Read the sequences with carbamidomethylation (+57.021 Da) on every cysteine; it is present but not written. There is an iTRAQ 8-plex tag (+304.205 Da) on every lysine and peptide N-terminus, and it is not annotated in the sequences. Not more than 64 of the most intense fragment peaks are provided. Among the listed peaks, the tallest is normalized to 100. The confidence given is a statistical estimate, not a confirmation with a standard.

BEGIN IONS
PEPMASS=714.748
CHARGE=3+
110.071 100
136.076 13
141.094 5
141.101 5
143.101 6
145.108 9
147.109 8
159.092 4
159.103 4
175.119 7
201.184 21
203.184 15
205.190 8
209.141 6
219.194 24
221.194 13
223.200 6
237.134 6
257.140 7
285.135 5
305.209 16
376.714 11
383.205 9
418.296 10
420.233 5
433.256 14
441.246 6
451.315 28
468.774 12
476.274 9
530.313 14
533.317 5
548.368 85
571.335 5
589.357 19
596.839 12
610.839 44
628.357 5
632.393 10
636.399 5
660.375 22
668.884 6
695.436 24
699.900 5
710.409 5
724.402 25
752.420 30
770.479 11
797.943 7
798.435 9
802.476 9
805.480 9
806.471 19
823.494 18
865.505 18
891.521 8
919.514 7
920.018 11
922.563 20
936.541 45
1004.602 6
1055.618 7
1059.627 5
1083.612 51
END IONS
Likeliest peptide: GNLYIAFHVQFPK
Confidence: near certain, 99%
Modified residues: only the fixed ones; Monoisotopic mass: 2141.2247 Da; Bond coverage: 11 of 12; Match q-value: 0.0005; Precursor neutral mass: 2141.222 Da; Order taken from the database: G1-N2
Ions assigned:
mz,ion
110.071,immonium H
136.076,immonium Y
237.134,int. HV
257.140,int. FH-CO
285.135,int. FH
305.209,intact tag
451.315,y1
476.274,b2
530.313,y6++
548.368,y2
589.357,b3
610.839,b8++
660.375,b9++
695.436,y3
724.402,b10++
752.420,b4
797.943,b11++
805.480,y4-H2O
806.471,y4-NH3
823.494,y4
865.505,b5
919.514,b6-NH3
922.563,y5
936.541,b6
1055.618,a7
1059.627,y6
1083.612,b7

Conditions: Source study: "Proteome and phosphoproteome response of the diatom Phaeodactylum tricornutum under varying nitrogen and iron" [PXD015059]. The sample was prepared from Phaeodactylum tricornutum. Recorded for this sample: material: cells. Digestion of the proteins employed trypsin. Measurements were performed with LTQ Orbitrap Velos as the instrument.